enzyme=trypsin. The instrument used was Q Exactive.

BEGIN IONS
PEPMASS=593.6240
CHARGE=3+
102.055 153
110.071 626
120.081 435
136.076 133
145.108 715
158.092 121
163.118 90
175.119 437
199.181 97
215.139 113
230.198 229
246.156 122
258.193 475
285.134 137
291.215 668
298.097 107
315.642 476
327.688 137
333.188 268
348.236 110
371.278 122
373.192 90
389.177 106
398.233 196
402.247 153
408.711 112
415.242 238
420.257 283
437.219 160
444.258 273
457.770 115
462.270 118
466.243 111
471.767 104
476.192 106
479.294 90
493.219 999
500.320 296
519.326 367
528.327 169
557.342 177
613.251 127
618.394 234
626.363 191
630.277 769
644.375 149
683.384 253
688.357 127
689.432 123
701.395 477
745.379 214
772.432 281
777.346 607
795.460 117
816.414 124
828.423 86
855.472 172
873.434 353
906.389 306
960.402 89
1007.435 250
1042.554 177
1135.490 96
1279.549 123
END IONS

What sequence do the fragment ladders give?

The precursor's neutral mass is 1777.850 Da, given m/z 593.6240 and charge 3+.

Series: y; read from: C-terminus; start: water plus a proton (19.018):
y1 175.119: +156.101 = R
y2 246.156: +71.037 = A
y3 333.188: +87.032 = S
y4 493.219: +160.031 = C(+57.02)
y5 630.277: +137.058 = H
y6 777.346: +147.069 = F
y7 906.389: +129.043 = E
y8 1007.435: +101.046 = T
y(n) 1135.490: +128.055 = perhaps Q, or A + G (order unknown)
y(n) 1279.549: +144.059 = perhaps G + S (order unknown)
Final y -> MH+: 499.31 = an unresolved gap

Starting from a proton (1.007), the b series reads from the N-terminus:
b1 258.193: +257.186 = L/I with the terminal +144.10
b2 371.278: +113.085 = L/I
b3 500.320: +129.042 = E
b4 557.342: +57.022 = G
b5 644.375: +87.033 = S
b6 701.395: +57.020 = G
b7 772.432: +71.037 = A

Assigned peptide [+144.1021]-ILEGSGATEFHC[+57.0215]SAR, theoretical mass 1777.854 Da. The steps do not tell L from I, so the letters chosen there are not shown by the ladders.

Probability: 0.99
Peak assignments: 493.219 y_4, 630.277 y_5, 145.108 whole tag, 110.071 H immonium, 777.346 y_6, 701.395 b_6, 315.642 y_5^2+, 258.193 b_1, 175.119 y_1, 120.081 F immonium, 906.389 y_7, 500.320 b_3, 772.432 b_7, 333.188 y_3, 683.384 b_6-H2O, 1007.435 y_8, 230.198 a_1, 626.363 b_5-H2O, 557.342 b_4, 855.472 b_8-H2O, 102.055 E immonium, 644.375 b_5, 285.134 int FH, 613.251 y_5-NH3, 1279.549 y_12, 371.278 b_2, 246.156 y_2, 158.092 y_1-NH3, 298.097 int HC[+57.0215], 476.192 y_4-NH3, 389.177 y_6^2+, 1135.490 y_10